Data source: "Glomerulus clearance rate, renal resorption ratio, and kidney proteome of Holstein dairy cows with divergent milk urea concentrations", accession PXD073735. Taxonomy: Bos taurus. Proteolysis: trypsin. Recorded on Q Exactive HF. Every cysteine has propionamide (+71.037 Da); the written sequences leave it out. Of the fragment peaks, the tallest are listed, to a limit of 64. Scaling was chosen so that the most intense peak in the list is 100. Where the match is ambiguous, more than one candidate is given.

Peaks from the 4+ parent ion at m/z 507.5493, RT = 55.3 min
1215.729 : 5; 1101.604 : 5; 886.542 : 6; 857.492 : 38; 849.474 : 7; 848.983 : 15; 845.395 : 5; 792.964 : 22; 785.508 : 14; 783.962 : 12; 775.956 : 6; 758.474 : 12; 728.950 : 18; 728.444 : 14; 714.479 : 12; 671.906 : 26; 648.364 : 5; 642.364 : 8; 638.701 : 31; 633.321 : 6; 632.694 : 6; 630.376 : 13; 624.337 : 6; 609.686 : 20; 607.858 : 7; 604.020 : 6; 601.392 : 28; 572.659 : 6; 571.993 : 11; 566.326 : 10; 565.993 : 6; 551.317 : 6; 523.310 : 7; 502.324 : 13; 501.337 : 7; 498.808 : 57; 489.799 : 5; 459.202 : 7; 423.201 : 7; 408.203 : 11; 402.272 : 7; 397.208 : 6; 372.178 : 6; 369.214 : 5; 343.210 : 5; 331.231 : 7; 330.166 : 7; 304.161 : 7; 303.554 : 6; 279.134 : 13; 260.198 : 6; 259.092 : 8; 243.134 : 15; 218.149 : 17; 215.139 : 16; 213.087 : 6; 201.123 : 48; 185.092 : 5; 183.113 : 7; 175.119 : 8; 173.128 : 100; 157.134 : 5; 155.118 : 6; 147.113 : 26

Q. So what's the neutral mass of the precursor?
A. By the relation M = (m/z − 1.00728) × 4, M is 2026.168 Da.

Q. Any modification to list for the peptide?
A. No, nothing to report.

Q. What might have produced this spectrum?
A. LSLEEIKLNTQKEVALAK
Confidence in the match: 0.99

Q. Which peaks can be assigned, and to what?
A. 147.113 is y1; 173.128 is a2; 183.113 is b2-H2O; 201.123 is b2; 215.139 is internal-LE-CO; 218.149 is y2; 243.134 is internal-LE; 259.092 is internal-EE; 330.166 is internal-SLE; 331.231 is y3; 372.178 is internal-LEE; 402.272 is y4; 501.337 is y5; 551.317 is y10++; 566.326 is b15+++; 571.993 is y15+++; 604.020 is b16+++; 607.858 is y11++; 609.686 is y16+++; 630.376 is y6; 638.701 is y17+++; 671.906 is y12++; 728.444 is y13++; 728.950 is y13++ iso1; 758.474 is y7; 783.962 is y14-H2O++; 792.964 is y14++; 848.983 is b15++; 857.492 is y15++; 886.542 is y8; 1101.604 is y10
Looks chimeric with: QTALVELLK (2+), giving 260.198 is y2; 502.324 is y4; 601.392 is y5; 714.479 is y6; 785.508 is y7